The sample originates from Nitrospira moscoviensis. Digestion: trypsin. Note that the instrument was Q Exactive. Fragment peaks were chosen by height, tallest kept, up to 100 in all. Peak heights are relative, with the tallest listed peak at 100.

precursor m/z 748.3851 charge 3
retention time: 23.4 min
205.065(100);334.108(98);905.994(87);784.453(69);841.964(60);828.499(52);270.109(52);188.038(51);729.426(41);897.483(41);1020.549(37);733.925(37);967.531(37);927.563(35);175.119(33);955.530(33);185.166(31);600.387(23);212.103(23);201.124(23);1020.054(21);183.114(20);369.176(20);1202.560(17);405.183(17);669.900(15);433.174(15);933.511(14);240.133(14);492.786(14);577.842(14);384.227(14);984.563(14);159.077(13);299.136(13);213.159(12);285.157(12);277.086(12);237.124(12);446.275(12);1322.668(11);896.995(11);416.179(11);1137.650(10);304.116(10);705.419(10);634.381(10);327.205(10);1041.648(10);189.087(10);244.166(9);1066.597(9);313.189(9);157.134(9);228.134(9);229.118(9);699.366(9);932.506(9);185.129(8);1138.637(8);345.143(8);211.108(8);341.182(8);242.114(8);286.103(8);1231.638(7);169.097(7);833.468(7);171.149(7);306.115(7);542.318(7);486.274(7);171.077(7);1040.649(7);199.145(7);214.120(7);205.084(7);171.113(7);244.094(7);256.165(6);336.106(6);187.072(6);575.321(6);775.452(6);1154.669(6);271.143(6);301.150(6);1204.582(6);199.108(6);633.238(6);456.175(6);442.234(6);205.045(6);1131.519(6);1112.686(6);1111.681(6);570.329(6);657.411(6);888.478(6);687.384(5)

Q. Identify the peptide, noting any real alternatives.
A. GM[Oxidation]EVQDTGAAIAVPVGRETLGR
Estimated confidence: 90%

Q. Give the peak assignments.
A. 157.134 internal-AI-CO | 159.077 internal-TG | 171.113 internal-AV | 175.119 y(1) | 185.129 internal-AI | 201.124 internal-EV-CO | 205.065 b(2) | 211.108 internal-EV-H2O | 228.134 internal-VQ | 229.118 internal-EV | 244.094 internal-QD | 256.165 internal-AAI | 270.109 b(3)-CH4SO | 277.086 internal-M[Oxidation]E | 301.150 internal-TGAA | 306.115 a(3) | 313.189 internal-GAAI | 327.205 internal-AAIA | 334.108 b(3) | 345.143 internal-QDT | 369.176 b(4)-CH4SO | 405.183 a(4) | 433.174 b(4) | 446.275 y(4) | 492.786 y(9)^2 | 542.318 y(10)^2 | 575.321 y(5) | 577.842 y(11)^2 | 634.381 y(12)^2 | 669.900 y(13)^2 | 705.419 y(14)^2 | 733.925 y(15)^2 | 775.452 y(16)-H2O^2 | 784.453 y(16)^2 | 841.964 y(17)^2 | 896.995 y(18)-H2O^2 | 897.483 y(18)-NH3^2 | 905.994 y(18)^2 | 955.530 y(19)^2 | 967.531 y(9)-NH3 | 984.563 y(9) | 1020.054 y(20)^2 | 1020.549 y(20)^2 isotope | 1066.597 y(10)-NH3 | 1137.650 y(11)-NH3 | 1154.669 y(11)
Probable co-eluting peptide: STDAEEKPTTAAIVVESLRPK (3+, m/z 748.07): 189.087 b(2) | 244.166 y(2) | 304.116 b(3) | 600.387 y(5) | 633.238 b(6) | 729.426 y(6) | 828.499 y(7) | 927.563 y(8) | 1040.649 y(9) | 1111.681 y(10) | 1131.519 b(11) | 1202.560 b(12)